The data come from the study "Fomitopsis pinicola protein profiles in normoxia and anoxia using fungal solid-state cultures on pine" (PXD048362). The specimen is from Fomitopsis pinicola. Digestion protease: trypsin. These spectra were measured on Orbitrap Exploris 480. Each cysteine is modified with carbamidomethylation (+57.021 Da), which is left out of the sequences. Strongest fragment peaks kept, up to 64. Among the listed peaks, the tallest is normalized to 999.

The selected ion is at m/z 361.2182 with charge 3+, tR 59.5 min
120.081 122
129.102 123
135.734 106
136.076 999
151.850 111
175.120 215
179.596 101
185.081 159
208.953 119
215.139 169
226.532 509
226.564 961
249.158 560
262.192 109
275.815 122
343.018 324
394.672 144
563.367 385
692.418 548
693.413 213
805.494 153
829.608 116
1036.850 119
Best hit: LYLEFLKR (confident)
PTMs: none
Mass error: -0.4 ppm
Share of listed intensity explained: 46%
Bonds covered: 4 of 7
Labelled peaks:
120.081,Imm-F
136.076,Imm-Y
175.120,y1
249.158,a2
563.367,y4
692.418,y5
805.494,y6